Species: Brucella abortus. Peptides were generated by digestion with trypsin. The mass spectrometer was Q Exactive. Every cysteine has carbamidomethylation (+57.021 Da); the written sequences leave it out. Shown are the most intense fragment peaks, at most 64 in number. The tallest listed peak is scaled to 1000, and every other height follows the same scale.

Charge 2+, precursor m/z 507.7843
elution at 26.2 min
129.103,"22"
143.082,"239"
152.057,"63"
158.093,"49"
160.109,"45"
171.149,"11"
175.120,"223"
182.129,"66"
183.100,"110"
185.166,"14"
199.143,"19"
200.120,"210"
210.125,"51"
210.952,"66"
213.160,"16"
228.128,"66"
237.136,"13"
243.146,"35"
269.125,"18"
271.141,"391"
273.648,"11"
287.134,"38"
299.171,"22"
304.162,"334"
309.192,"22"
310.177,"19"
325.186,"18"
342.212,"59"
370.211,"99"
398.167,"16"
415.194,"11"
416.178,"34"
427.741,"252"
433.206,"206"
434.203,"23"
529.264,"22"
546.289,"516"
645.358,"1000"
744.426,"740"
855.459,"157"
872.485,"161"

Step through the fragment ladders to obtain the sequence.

The precursor sits at m/z 507.7843 with charge 2+, so the neutral mass is 1013.554 Da.

y-ion series, C-terminus onward, starting at 19.018 (water plus a proton):
y1 175.120: +156.102 = R
y2 304.162: +129.042 = E
y3 433.206: +129.044 = E
y4 546.289: +113.083 = L/I
y5 645.358: +99.069 = V
y6 744.426: +99.068 = V
y7 872.485: +128.059 = Q
Whole peptide (MH+) minus the last y ion: 142.08 = possibly A + A

Start at 1.007 (a proton) and follow the b series from the N-terminus:
b2 143.082: +142.075 = possibly A + A
b3 271.141: +128.059 = Q
b4 370.211: +99.070 = V

So far the sequence reads [142.075]QVVLEER, with masses in place of the unread parts. I and L are not distinguished.

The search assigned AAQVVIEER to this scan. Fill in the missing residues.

The gap of 142.075 is AA, calculated 142.074.
The peptide's calculated mass is 1013.551 Da.

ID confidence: very strong, 99%
Fragment matches: [(143.08, "b(2)+"), (158.09, "y(1)-NH3+"), (171.15, "internal VV-CO"), (175.12, "y(1)+"), (185.17, "internal VI-CO"), (199.14, "internal VV"), (213.16, "internal VI"), (243.15, "a(3)+"), (271.14, "b(3)+"), (273.65, "y(4)++"), (287.13, "y(2)-NH3+"), (299.17, "internal AQV"), (304.16, "y(2)+"), (342.21, "a(4)+"), (370.21, "b(4)+"), (415.19, "y(3)-H2O+"), (416.18, "y(3)-NH3+"), (427.74, "y(7)-H2O++"), (433.21, "y(3)+"), (529.26, "y(4)-NH3+"), (546.29, "y(4)+"), (645.36, "y(5)+"), (744.43, "y(6)+"), (855.46, "y(7)-NH3+"), (872.49, "y(7)+")]